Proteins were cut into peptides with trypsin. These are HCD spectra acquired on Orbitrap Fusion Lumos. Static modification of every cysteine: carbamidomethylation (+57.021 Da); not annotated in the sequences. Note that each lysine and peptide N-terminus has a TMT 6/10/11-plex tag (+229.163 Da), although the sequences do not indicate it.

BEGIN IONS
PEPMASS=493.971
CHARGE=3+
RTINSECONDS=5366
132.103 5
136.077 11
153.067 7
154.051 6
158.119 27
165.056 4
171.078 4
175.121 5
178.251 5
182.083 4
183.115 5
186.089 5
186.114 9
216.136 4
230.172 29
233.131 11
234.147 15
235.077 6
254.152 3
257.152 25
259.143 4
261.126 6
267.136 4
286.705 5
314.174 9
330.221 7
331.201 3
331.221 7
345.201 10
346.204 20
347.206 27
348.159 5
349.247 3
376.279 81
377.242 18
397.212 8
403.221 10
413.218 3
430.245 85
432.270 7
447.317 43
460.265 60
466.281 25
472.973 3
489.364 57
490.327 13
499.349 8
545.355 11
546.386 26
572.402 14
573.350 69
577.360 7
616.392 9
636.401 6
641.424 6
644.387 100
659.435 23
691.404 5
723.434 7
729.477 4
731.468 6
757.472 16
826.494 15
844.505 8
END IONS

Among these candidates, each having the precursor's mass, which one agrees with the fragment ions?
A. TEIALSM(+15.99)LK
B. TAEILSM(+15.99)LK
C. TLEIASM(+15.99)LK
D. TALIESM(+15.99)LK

A
Matched b and y ions by option: 10 for A, 8 for B, 8 for C and 7 for D.

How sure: 0.99
Fragment matches: {"644.387": "b4", "376.279": "y1", "573.350": "b3", "460.265": "b2", "489.364": "y2", "230.172": "intact tag", "659.435": "y4-CH4SO", "757.472": "b5", "826.494": "b6-H2O", "572.402": "y3-CH4SO", "545.355": "a3", "616.392": "a4", "314.174": "int EIA", "844.505": "b6", "723.434": "y4", "331.221": "b1", "432.270": "a2", "636.401": "y3", "235.077": "int SM(+15.99)", "348.159": "int LSM(+15.99)", "729.477": "a5"}